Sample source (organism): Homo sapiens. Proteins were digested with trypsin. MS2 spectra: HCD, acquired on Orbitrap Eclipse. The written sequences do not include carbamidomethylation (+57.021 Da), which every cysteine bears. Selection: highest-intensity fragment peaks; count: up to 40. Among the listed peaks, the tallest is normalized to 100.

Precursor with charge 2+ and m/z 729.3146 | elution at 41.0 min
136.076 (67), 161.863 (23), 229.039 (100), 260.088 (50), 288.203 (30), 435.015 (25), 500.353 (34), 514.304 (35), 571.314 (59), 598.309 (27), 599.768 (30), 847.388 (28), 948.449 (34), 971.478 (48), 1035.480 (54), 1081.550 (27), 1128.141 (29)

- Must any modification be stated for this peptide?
  The answer is yes: oxidation on M7.

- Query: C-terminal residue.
  Arginine (R).

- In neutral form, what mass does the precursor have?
  Take the m/z, subtract 1.00728, multiply what remains by 2, and you get 1456.615 Da.

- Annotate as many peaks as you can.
  288.203: y2, 514.304: y4, 571.314: y5, 847.388: y7, 948.449: y8, 1035.480: y9, 599.768: y10++, 260.088: b3, 971.478: y9-CH4SO, 136.076: Y immonium

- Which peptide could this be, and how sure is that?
  * SGDYSTM(+15.99)EGPELR (99%)

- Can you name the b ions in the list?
  b3.

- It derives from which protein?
  Rho GTPase-activating protein 39 (ARHGAP39, Q9C0H5), residues 445 to 457.